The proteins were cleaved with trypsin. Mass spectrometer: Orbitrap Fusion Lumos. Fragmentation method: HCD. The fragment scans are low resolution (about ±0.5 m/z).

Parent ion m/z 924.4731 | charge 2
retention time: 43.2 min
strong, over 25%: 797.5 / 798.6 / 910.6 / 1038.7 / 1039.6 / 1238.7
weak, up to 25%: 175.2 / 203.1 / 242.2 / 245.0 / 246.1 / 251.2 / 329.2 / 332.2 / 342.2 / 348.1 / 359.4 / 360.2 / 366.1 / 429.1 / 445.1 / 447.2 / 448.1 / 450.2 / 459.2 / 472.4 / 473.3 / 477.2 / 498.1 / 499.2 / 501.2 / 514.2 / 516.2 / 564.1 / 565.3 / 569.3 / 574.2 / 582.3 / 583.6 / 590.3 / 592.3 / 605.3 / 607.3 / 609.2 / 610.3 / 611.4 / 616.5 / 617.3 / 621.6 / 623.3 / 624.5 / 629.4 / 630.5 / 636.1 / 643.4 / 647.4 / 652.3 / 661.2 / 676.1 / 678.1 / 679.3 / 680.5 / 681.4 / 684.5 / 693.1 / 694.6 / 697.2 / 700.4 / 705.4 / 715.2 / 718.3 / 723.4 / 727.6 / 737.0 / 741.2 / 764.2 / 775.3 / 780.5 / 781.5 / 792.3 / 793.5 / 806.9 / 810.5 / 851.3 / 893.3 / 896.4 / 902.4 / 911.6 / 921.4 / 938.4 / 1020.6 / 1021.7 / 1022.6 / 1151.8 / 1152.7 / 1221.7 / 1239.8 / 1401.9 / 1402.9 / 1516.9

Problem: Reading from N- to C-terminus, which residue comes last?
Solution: The residue is arginine (R).

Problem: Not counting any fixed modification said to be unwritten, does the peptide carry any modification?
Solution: No, none to report.

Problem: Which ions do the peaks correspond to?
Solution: b2 = 203.1, b3 = 332.2, y3 = 359.4, b4-H2O = 429.1, b4 = 447.2, b4 isotope = 448.1, y4 = 472.4, y4 isotope = 473.3, y5-H2O = 569.3, a5 = 582.3, b5-H2O = 592.3, b5 = 610.3, b5 isotope = 611.4, b6-H2O = 679.3, b6 = 697.2, y6 = 700.4, y7-NH3 = 780.5, b7-H2O = 792.3, b7-H2O isotope = 793.5, y7 = 797.5, y7 isotope = 798.6, b7 = 810.5, y8 = 910.6, y8 isotope = 911.6, b8-NH3 = 921.4, b8 = 938.4, y9-H2O = 1020.6, y9-NH3 = 1021.7, y9-NH3 isotope = 1022.6, y9 = 1038.7, y9 isotope = 1039.6, y10 = 1151.8, y10 isotope = 1152.7, y11-NH3 = 1221.7, y11 = 1238.7, y11 isotope = 1239.8, y12 = 1401.9, y12 isotope = 1402.9, y13 = 1516.9

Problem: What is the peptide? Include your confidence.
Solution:
#1 SDEDYSIQIPLDLLAR, 99%

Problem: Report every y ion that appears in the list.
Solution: y3, y4, y6, y7, y8, y9, y10, y11, y12 and y13.

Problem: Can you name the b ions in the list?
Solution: b2, b3, b4, b5, b6, b7 and b8.

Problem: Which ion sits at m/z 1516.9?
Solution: Ion y13 is the peak at m/z 1516.9: the last 13 residues (DYSIQIPLDLLAR), charge 1+.